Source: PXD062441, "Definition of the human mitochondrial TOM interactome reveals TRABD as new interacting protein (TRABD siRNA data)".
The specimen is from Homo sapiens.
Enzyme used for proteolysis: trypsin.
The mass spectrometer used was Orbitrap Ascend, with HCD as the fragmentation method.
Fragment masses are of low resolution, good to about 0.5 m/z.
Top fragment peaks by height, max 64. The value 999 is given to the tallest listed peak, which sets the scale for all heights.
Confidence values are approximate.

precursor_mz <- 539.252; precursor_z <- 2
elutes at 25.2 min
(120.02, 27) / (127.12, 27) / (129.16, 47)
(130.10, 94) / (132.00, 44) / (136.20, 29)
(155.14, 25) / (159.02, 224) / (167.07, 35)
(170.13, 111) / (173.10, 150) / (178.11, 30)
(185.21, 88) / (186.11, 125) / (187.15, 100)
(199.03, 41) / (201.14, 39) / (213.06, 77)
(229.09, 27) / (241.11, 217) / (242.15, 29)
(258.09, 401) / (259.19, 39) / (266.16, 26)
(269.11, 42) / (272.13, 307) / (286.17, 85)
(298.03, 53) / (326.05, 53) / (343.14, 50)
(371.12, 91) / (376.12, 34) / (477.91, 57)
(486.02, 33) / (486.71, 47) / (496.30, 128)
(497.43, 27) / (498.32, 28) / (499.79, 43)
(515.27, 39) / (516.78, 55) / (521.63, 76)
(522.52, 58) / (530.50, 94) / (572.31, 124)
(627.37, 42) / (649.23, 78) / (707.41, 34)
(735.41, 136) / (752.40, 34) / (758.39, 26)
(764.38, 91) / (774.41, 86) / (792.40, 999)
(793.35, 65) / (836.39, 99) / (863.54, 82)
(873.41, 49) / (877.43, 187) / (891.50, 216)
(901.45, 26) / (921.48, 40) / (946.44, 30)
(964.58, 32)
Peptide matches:
1) WVGYGQDSR(+10): high, 99%
Modified residues: a heavy SILAC label on R9
Theoretical neutral mass: 1076.4915 Da
Protein: Beta-galactosidase (lacZ, P00722)
Organism: Escherichia coli
Measured neutral mass: 1076.489 Da
Residues the ladder does not order: Q6-D7
Peaks accounted for: 185.21 -> y(1); 272.13 -> y(2); 515.27 -> y(4); 572.31 -> y(5); 735.41 -> y(6); 792.40 -> y(7); 891.50 -> y(8); 286.17 -> b(2); 343.14 -> b(3); 167.07 -> y(1)-H2O; 498.32 -> y(4)-NH3; 774.41 -> y(7)-H2O; 873.41 -> y(8)-H2O; 258.09 -> y(4)++ or a(2); 530.50 -> p-H2O++; 136.20 -> Y immonium; 793.35 -> y(7) isotope